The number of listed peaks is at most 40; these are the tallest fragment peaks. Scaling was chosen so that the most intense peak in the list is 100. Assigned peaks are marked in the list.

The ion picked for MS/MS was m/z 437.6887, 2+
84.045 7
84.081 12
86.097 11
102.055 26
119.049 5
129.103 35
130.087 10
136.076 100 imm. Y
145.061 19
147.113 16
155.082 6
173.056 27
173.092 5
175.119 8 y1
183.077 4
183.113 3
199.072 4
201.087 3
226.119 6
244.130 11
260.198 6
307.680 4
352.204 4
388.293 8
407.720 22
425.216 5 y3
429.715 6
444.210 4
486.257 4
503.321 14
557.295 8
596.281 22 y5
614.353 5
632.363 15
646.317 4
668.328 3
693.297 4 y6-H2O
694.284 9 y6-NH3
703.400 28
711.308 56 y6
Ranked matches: {"YN[Deamidated]GNSYR": 0.99}
Mods: deamidation on N2 | Chemical formula: C37H51N11O14 | Monoisotopic mass: 873.3617 Da | Share of listed intensity explained: 37%

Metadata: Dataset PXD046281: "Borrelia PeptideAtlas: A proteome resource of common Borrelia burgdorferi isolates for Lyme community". The material is from Borreliella burgdorferi. Recorded for this sample: run type: fraction series; strain: B31-5A4; extract: total proteome, high pH reversed-phase fractionation; fraction: fraction 3.